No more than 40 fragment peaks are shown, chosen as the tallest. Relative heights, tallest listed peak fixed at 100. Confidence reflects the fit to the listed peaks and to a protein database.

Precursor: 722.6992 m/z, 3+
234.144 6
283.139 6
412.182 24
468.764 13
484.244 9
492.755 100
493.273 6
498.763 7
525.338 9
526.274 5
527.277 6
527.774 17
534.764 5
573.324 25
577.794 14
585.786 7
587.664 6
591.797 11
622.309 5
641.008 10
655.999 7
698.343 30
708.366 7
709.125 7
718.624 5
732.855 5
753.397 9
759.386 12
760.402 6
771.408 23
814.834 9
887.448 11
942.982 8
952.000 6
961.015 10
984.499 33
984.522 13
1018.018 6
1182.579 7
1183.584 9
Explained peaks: 234.144 y2; 283.139 PQG internal; 412.182 PQGE internal; 484.244 y9-NH3++; 492.755 y9++; 498.763 b9++; 525.338 PKVSL internal; 527.277 b10++; 573.324 y5; 585.786 y11++; 591.797 b11++; 698.343 y13++; 732.855 b14++; 753.397 b7-H2O; 759.386 y7; 771.408 b7; 887.448 y8; 952.000 y18-NH3++; 984.499 y9; 1018.018 y19++; 1182.579 b11; 1183.584 b11 13C
Peptide matches:
  MDPKVSLPQGEPQGEPLEKS - almost certain
Calculated monoisotopic mass: 2165.0674 Da
Precursor error: +3.8 ppm
Intensity explained: 70%
Bond coverage: 10 of 19
Protein: Corneodesmosin (Cdsn, Q7TPC1)
Precursor neutral mass: 2165.076 Da
Stretches of unproven order: D2-L7, P8-Q9, P16-E18, K19-S20

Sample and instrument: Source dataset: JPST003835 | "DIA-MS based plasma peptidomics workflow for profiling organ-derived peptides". The material is from Mus musculus. Sample details: material: plasma; extract: endogenous peptide extract. Digestion protocol: none (no protease). Which instrument? timsTOF HT.